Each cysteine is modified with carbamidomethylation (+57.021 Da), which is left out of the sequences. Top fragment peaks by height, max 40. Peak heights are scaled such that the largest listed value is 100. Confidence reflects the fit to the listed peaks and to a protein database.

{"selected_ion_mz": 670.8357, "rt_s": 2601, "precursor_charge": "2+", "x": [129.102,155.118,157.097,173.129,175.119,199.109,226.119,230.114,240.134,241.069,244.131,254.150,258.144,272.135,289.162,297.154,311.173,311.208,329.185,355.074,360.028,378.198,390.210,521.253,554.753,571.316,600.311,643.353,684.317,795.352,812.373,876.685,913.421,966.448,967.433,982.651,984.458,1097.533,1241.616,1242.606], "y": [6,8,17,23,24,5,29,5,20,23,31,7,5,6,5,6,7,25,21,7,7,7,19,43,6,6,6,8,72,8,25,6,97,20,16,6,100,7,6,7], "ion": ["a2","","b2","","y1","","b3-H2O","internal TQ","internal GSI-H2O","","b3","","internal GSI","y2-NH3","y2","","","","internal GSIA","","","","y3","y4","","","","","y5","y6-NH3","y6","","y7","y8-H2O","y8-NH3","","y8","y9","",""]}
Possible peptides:
* VGSIATQYMTNR (very strong)
Calculated monoisotopic mass: 1339.6554 Da
Matched intensity: 77%
Backbone bonds with an ion: 10 of 11
Neutral mass: 1339.657 Da

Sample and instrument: The sample originates from Homo sapiens. MS/MS fragmentation: HCD.